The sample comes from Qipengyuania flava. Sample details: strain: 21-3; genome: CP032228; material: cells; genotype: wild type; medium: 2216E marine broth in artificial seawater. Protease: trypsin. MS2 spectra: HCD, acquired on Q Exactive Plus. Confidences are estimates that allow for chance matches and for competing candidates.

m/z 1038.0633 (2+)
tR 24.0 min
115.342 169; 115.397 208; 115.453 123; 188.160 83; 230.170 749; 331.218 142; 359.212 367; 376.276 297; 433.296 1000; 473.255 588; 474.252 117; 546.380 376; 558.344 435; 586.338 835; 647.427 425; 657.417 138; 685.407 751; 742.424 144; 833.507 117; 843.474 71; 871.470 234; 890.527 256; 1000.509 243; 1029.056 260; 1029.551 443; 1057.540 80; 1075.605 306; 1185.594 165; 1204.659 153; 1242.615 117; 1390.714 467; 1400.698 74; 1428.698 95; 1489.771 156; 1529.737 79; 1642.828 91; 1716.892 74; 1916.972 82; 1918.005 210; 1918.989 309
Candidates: {"(+229.16)-ENLVGEEGQGWTIGK(+229.16)": "99%"}
PTMs: a TMT 6/10/11-plex tag on the N-terminus and a TMT 6/10/11-plex tag on K15
Mass error: +1.0 ppm
Explained intensity: 88%
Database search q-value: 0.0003
Observed mass: 2074.112 Da
Order not fixed by the main ion series: none
Matched peaks: 433.30 is y2; 586.34 is b3; 685.41 is b4; 230.17 is whole tag; 473.26 is b2; 1390.71 is y11; 1029.55 is p-17^2; 558.34 is a3; 647.43 is y4; 546.38 is y3; 359.21 is b1; 1075.61 is y8; 376.28 is y1; 1029.06 is p-18^2; 890.53 is y6; 1000.51 is b7; 871.47 is b6; 1185.59 is b9; 1489.77 is y12; 1204.66 is y9; 742.42 is b5; 331.22 is a1; 657.42 is a4; 833.51 is y5; 1242.62 is b10; 1428.70 is b11; 1642.83 is b13; 1057.54 is b8; 1529.74 is b12; 1716.89 is y14; 1400.70 is a11; 843.47 is a6